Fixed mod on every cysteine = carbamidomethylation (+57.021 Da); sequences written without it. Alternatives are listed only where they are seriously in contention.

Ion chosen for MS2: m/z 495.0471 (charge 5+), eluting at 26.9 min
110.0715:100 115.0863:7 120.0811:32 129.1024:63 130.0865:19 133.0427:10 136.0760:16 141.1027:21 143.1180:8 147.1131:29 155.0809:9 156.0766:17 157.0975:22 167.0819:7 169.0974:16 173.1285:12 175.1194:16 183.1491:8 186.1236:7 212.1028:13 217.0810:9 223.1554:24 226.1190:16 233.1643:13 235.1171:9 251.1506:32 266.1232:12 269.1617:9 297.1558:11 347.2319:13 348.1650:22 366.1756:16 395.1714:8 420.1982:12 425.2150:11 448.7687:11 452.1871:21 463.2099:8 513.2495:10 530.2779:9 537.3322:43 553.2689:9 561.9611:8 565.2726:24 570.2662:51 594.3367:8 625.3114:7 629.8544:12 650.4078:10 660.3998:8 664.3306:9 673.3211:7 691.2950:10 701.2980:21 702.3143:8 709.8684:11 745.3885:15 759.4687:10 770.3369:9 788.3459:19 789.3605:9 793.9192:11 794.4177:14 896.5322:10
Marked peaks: Imm-H (110.0715); Imm-F (120.0811); y1-H2O+ (129.1024); y1-NH3+ (130.0865); Imm-C(cam) (133.0427); internal-PA-CO (141.1027); y1+ (147.1131); internal-GP (155.0809); internal-PA (169.0974); internal-GK (186.1236); a2+ (223.1554); internal-AGP (226.1190); internal-PH (235.1171); b2+ (251.1506); y3+ (347.2319); b3-H2O+ (348.1650); b3+ (366.1756); y8++ (448.7687); b4+ (513.2495); y16+++ (561.9611); b5+ (570.2662); y11++ (594.3367); y12++ (629.8544); y6+ (660.3998); b6+ (701.2980); y13++ (709.8684); y14++ (745.3885); y7+ (759.4687); b7-H2O+ (770.3369); b7+ (788.3459); y15++ (793.9192); y15++ isotope (794.4177); y8+ (896.5322)
Likeliest peptide: HLDFGMSPPACAGPHHVQGKSLK
How sure: 99%
Monoisotopic mass: 2470.1998 Da; Error: -0.3 ppm; Measured neutral mass: 2470.199 Da; Residues the ladder does not order: H1-L2, G13-H15, Q18-K20, S21-L22

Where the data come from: The sample: run type: standard. Fragmentation: HCD. Source: synthetic peptides.